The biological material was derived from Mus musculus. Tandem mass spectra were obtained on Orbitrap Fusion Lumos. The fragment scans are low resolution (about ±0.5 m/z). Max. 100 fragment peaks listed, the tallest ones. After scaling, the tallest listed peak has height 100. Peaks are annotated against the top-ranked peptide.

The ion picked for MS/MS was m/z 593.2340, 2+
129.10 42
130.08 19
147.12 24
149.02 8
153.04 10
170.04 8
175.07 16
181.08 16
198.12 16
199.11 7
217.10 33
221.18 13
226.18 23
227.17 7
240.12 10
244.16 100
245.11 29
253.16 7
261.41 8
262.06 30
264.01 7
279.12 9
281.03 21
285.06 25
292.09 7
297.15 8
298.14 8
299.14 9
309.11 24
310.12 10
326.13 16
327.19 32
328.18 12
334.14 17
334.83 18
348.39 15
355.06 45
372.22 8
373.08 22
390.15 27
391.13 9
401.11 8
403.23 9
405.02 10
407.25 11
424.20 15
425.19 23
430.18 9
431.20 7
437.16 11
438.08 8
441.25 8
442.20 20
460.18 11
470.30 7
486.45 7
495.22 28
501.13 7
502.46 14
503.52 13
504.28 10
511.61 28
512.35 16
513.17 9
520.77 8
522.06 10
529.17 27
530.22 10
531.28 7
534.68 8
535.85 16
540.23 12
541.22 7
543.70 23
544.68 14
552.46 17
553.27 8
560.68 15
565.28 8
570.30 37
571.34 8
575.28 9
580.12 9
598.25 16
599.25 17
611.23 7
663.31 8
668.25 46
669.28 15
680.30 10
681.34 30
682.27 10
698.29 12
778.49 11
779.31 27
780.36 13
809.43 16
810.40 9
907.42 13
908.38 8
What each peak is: 147.12 [y1+ +K] | 244.16 [y2+ +P] | 425.19 [y3+ +T(+79.97)] | 540.23 [y4+ +D] | 611.23 [y5+ +A] | 668.25 [y6+ +G] | 334.83 [y6++] | 262.06 [b2+ +M(+15.99)N] | 390.15 [b3+ +Q] | 575.28 [b5+ +QG] | 129.10 [y1-H2O+] | 226.18 [y2-H2O+] | 327.19 [y3-H3PO4+] | 442.20 [y4-H3PO4+] | 297.15 [y5-H2O++] | 570.30 [y6-H3PO4+] | 698.29 [y7-H3PO4+] | 779.31 [y7-NH3+] | 372.22 [b3-H2O+] | 373.08 [b3-NH3+] | 501.13 [b4-NH3+] | 391.13 [b3+ isotope] | 571.34 [y6-H3PO4+ isotope] | 669.28 [y6+ isotope] | 780.36 [y7-NH3+ isotope]
Interpretation: M(+15.99)NQQGADT(+79.97)PK
Confidence in the match: 0.99
Mods: oxidation on M1 and phosphorylation on T8
Theoretical neutral mass: 1184.4533 Da
Mass error: +0.1 ppm
Bonds covered: 8 of 9
Species: Mus musculus
Residues whose order the peaks leave open: M1-N2